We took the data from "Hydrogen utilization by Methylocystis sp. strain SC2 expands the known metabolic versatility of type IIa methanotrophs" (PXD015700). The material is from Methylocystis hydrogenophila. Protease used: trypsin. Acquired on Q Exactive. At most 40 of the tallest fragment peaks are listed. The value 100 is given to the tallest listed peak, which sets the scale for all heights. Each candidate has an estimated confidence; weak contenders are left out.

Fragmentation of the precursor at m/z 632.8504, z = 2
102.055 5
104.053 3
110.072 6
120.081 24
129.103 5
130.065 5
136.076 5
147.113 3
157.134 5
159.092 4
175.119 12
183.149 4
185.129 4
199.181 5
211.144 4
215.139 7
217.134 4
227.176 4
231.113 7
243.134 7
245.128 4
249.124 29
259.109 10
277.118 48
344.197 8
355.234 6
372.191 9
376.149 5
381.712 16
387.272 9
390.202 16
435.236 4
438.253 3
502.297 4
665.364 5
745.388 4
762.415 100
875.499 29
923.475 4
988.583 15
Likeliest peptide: EFILPYDIVR
Conf.: 99%
Could also be: none
Elemental formula: C61H93N13O16 | Calculated monoisotopic mass: 1263.6863 Da | Precursor error: -0.1 ppm | Explained intensity: 81% | Cleavages seen: 7 of 9
Assigned peaks: y6 at 762.42, b2 at 277.12, a2 at 249.12, y7 at 875.50, imm. F at 120.08, y6^2 at 381.71, b3 at 390.20, y8 at 988.58, y1 at 175.12, b2-H2O at 259.11, y3 at 387.27, b3-H2O at 372.19, y5 at 665.36, imm. Y at 136.08, internal PYD at 376.15, internal IL-CO at 199.18, a1 at 102.06, internal IL at 227.18, internal LP-CO at 183.15, y4 at 502.30, b6-H2O at 745.39, internal LP at 211.14, y7^2 at 438.25